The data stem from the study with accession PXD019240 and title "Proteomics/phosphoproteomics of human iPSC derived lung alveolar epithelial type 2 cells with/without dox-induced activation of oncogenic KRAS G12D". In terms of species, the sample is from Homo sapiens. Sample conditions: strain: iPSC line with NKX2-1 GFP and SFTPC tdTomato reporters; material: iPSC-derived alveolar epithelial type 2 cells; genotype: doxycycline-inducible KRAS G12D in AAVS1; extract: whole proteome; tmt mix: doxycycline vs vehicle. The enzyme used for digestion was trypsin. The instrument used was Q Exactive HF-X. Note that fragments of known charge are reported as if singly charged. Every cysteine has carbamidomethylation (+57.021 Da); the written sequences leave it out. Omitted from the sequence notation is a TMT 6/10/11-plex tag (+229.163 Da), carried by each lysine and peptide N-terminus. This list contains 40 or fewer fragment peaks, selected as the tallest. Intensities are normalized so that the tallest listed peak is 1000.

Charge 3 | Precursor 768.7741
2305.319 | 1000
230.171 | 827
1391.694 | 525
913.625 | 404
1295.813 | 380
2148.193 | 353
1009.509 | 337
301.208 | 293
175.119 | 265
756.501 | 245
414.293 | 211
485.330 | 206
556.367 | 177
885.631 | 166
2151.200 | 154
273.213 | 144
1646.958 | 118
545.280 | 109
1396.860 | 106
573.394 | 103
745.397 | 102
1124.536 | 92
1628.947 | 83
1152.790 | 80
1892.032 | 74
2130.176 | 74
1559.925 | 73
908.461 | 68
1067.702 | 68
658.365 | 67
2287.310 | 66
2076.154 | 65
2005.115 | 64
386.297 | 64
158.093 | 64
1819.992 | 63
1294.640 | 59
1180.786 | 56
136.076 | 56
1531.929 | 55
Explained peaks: {"y1": 175.119, "y7": 545.280, "y8": 658.365, "y9": 745.397, "y10": 908.461, "y11": 1009.509, "y12": 1124.536, "y14": 1294.640, "y15": 1391.694, "y17": 1819.992, "b1": 301.208, "b2": 414.293, "b3": 485.330, "b4": 556.367, "b5": 913.625, "b7": 1067.702, "b8": 1180.786, "b9": 1295.813, "b10": 1396.860, "b11": 1559.925, "b12": 1646.958, "y1-NH3": 158.093, "b12-H2O": 1628.947, "a1": 273.213, "a2": 386.297, "a5": 885.631, "a8": 1152.790, "a11": 1531.929, "Y immonium": 136.076, "cleaved tag": 230.171}
Peptide call: ALAAKPGLDTYSLGGGGAAR
Posterior probability: 0.99
Competing matches: none found
Elemental formula: C96[13C]8H172N26[15N]2O30
Matched intensity: 71%
Cleavages seen: 14 of 19
From protein: Alpha-N-acetylglucosaminidase (NAGLU, P54802)
Protein positions: 55-74
Measured neutral mass: 2303.300 Da